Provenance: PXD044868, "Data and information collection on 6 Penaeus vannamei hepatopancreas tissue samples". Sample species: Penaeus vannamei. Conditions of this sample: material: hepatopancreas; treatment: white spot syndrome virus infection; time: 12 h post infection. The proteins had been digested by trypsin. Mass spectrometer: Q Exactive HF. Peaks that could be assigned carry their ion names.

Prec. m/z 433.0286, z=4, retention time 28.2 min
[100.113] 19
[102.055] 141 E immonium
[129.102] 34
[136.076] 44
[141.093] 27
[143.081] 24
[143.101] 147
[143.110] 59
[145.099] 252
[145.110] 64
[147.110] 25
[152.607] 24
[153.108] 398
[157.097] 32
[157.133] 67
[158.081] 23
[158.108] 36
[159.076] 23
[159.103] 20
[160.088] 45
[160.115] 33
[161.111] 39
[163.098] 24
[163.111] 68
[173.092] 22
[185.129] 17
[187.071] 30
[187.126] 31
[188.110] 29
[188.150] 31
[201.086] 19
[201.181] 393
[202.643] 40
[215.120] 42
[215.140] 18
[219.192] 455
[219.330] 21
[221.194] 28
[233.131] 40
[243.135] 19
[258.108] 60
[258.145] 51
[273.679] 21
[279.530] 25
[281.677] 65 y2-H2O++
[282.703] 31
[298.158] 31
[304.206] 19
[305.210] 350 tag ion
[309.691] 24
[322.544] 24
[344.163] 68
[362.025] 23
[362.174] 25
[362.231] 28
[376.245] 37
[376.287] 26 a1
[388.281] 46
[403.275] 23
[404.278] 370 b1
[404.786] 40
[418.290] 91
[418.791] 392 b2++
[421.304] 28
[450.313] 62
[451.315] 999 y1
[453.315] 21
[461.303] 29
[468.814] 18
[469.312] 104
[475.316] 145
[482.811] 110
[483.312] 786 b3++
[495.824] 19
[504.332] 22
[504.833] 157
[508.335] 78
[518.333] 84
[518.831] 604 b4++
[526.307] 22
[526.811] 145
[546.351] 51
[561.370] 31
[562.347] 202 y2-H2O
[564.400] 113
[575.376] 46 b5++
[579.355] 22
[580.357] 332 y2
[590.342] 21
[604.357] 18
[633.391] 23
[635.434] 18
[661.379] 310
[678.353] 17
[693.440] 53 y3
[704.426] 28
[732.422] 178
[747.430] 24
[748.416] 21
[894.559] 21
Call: [iTRAQ8plex]-VK[iTRAQ8plex]EAIEK[iTRAQ8plex] [confident, 98%]
PTMs: an iTRAQ 8-plex tag on the N-terminus, an iTRAQ 8-plex tag on K2 and an iTRAQ 8-plex tag on K7
Formula: C57[13C]21H137N18[15N]3O21
Calculated mass: 1728.0913 Da
Observed mass: 1728.085 Da